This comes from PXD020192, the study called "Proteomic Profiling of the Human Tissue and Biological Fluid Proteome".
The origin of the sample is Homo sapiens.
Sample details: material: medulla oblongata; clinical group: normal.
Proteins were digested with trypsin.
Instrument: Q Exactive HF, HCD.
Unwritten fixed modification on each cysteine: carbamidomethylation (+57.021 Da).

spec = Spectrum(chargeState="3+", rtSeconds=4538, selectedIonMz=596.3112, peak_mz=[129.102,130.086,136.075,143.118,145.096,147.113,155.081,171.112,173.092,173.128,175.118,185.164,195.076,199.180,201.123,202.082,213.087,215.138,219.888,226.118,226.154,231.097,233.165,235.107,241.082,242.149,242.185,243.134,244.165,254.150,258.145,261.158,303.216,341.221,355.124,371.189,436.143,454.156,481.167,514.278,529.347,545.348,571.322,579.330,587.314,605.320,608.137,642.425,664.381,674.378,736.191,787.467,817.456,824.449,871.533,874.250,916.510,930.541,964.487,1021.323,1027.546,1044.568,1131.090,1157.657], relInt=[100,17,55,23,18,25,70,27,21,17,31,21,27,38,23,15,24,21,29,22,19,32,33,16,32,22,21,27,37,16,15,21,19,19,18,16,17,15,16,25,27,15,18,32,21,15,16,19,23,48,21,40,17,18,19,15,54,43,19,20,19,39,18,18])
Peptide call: EENSGLLQELEELRK, confident, 99%
Elemental formula: C75H127N21O29; Theoretical neutral mass: 1785.9109 Da; Mass error: +0.5 ppm; Backbone bonds with an ion: 8 of 14; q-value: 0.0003; Organism: Homo sapiens; Precursor neutral mass: 1785.912 Da
What each peak is: 147.113 -> y1, 303.216 -> y2, 674.378 -> y5, 787.467 -> y6, 916.510 -> y7, 1044.568 -> y8, 1157.657 -> y9, 579.330 -> y9++, 664.381 -> y11++, 129.102 -> y1-H2O, 130.086 -> y1-NH3, 1027.546 -> y8-NH3, 514.278 -> y8-NH3++, 241.082 -> b2-H2O, 355.124 -> b3-H2O, 231.097 -> a2, 258.145 -> SGL internal, 371.189 -> LQE internal